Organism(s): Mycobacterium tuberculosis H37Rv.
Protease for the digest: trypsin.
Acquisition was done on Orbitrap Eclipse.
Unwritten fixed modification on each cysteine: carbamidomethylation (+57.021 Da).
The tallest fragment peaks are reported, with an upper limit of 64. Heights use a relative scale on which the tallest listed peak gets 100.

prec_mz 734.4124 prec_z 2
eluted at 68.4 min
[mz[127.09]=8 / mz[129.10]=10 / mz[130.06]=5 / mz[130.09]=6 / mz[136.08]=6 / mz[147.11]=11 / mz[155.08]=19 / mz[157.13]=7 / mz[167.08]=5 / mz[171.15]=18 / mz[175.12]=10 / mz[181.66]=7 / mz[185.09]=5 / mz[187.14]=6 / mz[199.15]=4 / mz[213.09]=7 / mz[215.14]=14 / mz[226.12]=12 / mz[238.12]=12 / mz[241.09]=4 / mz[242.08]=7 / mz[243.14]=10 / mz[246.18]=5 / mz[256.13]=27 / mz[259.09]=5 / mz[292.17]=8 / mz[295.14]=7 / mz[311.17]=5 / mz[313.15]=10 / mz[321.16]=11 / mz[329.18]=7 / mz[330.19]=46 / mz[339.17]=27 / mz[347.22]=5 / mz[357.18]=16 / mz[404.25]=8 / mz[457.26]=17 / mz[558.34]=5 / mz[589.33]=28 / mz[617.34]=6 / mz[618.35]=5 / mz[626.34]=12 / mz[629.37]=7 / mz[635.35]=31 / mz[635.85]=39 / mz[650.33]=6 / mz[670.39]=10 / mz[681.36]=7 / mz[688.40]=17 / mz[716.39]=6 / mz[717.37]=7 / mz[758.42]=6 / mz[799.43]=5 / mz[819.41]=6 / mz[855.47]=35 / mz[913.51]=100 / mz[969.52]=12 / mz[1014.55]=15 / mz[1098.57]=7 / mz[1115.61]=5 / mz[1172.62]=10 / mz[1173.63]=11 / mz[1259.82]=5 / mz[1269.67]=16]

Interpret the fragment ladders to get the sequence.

Converting the precursor at m/z 734.4124 (2+) to neutral mass gives 1466.810 Da.

y-ion series, C-terminus onward, starting at 19.018 (water plus a proton):
y1 147.11: +128.09 = K
y2 246.18: +99.07 = V
y4 404.25: +158.07 = a gap, perhaps A + S, or G + T
y6 589.33: +185.08 = a gap, perhaps A + N, or G + Q
y7 688.40: +99.07 = V
y9 913.51: +225.11 = a gap, perhaps P + Q
y10 1014.55: +101.04 = T
y11 1115.61: +101.06 = T
y12 1172.62: +57.01 = G
y13 1269.67: +97.05 = P
Remainder from the last y ion to MH+: 198.15 = perhaps V + V

Combined: [198.15]PGTT[225.11]V[185.08][158.07]VK. These steps give only the mass of each gap.

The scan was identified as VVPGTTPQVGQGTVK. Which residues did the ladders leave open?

VV weighs 198.137, for the gap of 198.15.
PQ weighs 225.111, for the gap of 225.11.
GQ weighs 185.080, for the gap of 185.08.
GT weighs 158.069, for the gap of 158.07.
Whole peptide: calculated 1466.809 Da, measured 1466.810.

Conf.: 99%
Interpreted peaks: 147.11 (y1); 246.18 (y2); 404.25 (y4); 589.33 (y6); 688.40 (y7); 913.51 (y9); 457.26 (y9²⁺); 1014.55 (y10); 1115.61 (y11); 1172.62 (y12); 1269.67 (y13); 635.35 (y13²⁺); 199.15 (b2); 129.10 (y1-H2O); 130.09 (y1-NH3); 670.39 (y7-H2O); 799.43 (y8-NH3); 1098.57 (y11-NH3); 626.34 (y13-H2O²⁺); 171.15 (a2); 127.09 (internal-PG-CO); 155.08 (internal-PG); 226.12 (internal-PQ); 238.12 (internal-PGT-H2O); 256.13 (internal-PGT); 357.18 (internal-PGTT); 635.85 (y13²⁺ 13C); 1173.63 (y12 13C)